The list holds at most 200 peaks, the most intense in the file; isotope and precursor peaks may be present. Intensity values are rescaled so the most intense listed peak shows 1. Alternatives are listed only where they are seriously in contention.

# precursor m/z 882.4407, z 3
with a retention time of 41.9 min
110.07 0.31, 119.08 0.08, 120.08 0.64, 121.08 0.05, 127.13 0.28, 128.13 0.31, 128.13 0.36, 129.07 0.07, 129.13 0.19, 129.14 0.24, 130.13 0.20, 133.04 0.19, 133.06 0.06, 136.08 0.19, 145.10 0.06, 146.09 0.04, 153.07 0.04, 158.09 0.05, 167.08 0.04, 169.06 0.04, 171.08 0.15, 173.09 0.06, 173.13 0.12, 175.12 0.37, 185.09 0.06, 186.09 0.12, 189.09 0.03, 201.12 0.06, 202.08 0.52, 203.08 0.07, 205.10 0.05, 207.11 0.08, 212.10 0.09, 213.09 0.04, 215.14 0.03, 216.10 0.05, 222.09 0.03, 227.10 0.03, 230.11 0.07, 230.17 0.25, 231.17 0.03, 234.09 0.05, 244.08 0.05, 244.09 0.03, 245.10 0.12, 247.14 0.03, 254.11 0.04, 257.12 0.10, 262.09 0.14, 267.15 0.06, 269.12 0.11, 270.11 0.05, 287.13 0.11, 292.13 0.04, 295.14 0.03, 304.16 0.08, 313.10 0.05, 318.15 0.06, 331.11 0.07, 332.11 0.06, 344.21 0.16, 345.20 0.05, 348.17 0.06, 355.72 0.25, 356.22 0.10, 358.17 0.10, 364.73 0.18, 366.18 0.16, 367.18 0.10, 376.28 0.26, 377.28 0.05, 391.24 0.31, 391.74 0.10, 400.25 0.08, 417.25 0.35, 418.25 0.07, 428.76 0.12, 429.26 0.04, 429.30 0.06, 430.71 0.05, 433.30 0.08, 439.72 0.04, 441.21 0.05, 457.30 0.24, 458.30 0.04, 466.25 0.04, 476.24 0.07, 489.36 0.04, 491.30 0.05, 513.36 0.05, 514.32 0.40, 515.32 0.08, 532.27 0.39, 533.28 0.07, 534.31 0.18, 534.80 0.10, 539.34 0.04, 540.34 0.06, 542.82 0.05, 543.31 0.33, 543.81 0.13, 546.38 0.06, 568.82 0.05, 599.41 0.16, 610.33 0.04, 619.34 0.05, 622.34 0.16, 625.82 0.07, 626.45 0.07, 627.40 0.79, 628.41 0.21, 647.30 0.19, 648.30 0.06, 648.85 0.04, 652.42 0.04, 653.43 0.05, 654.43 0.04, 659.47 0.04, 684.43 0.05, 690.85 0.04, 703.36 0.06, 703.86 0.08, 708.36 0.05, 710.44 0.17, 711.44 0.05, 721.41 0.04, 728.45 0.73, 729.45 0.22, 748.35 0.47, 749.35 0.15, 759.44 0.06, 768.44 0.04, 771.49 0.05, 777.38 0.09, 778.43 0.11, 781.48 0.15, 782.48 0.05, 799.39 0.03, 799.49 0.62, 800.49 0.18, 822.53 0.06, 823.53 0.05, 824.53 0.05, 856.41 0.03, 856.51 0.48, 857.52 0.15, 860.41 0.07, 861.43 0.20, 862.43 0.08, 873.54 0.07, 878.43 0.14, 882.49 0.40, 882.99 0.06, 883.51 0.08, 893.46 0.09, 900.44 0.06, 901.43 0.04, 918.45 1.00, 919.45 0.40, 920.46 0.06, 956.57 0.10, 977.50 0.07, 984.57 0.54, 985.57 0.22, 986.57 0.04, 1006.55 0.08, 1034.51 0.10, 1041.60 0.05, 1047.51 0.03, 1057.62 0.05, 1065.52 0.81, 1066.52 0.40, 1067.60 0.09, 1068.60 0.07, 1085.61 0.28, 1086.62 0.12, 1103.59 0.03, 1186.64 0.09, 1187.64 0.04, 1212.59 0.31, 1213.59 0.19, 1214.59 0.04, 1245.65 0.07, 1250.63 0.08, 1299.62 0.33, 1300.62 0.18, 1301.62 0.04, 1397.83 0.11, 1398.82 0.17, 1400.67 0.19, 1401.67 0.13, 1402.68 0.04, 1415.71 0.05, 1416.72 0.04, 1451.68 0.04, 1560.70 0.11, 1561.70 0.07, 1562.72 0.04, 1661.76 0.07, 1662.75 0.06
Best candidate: (tmt)-NIGITAGQTC(cam)TSFFGLTDDLER (0.99)
Elemental formula: C111[13C]4H182N29[15N]O39S
Theoretical neutral mass: 2644.3006 Da
Precursor error: -0.1 ppm
Backbone bonds with an ion: 21 of 21
Specificity: one end was not made by the enzyme
Stretches of unproven order: none
Fragment ions: y8 (918.45); y9 (1065.52); b4 (627.40); b5 (728.45); imm F (120.08); b6 (799.49); b8 (984.57); b7 (856.51); y6 (748.35); b3 (514.32); y8 M+1 (919.45); y9 M+1 (1066.52); y4 (532.27); y1 (175.12); reporter ion (128.13); y3 (417.25); y11 (1299.62); y10 (1212.59); reporter ion (128.13); reporter ion (127.13); b9 (1085.61); tag ion (230.17); b2 (457.30); reporter ion (129.14); b8 M+1 (985.57); b5 M+1 (729.45); b4 M+1 (628.41); y7 (861.43); reporter ion (130.13); y12 (1400.67); imm C(cam) (133.04); y5 (647.30); y10 M+1 (1213.59); reporter ion (129.13); b6 M+1 (800.49); y11 M+1 (1300.62); b5-H2O (710.44); a4 (599.41); b1 (344.21); b7 M+1 (857.52); int(TS-H2O) (171.08); y6 M+1 (749.35); b6-H2O (781.48); int(TC(cam)) (262.09); y12 M+1 (1401.67); b9 M+1 (1086.62); int(GQ) (186.09); y13 (1560.70); y2-NH3 (287.13); int(AGQ) (257.12); int(TAGQ) (358.17); a8 (956.57); int(QT-H2O) (212.10); b9-H2O (1067.60); y2 (304.16); b3 M+1 (515.32); y7 M+1 (862.43); y13 M+1 (1561.70); y4 M+1 (533.28); int(AG) (129.07); int(QT) (230.11); b9-H2O M+1 (1068.60); b10 (1245.65); y3 M+1 (418.25); int(TA-CO) (145.10); int(FF-CO) (267.15); int(TDD) (332.11); a2 (429.30); y8 M+2 (920.46); y5 M+1 (648.30); y8-H2O (900.44); int(TA) (173.09); int(TC(cam)-CO) (234.09); y1-NH3 (158.09); imm F M+1 (121.08); a9 (1057.62); a6 (771.49); b12-H2O (1415.71); int(TC(cam)-H2O) (244.08); b6-H2O M+1 (782.48); b5-H2O M+1 (711.44); int(FG) (205.10); y12 M+2 (1402.68); y10 M+2 (1214.59); b12-H2O M+1 (1416.72); b8 M+2 (986.57); b2 M+1 (458.30); y11 M+2 (1301.62); y8-NH3 (901.43); int(TS) (189.09); tag ion M+1 (231.17); int(IT) (215.14); int(FF) (295.14); y9-H2O (1047.51)

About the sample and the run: The material is from Chryseobacterium sp. P567. Conditions of this sample: strain: WX1; material: cells; time: 24 h; medium: doxycycline degradation medium. Proteolysis: trypsin. Instrument used: Orbitrap Exploris 480. Fragmentation used: HCD.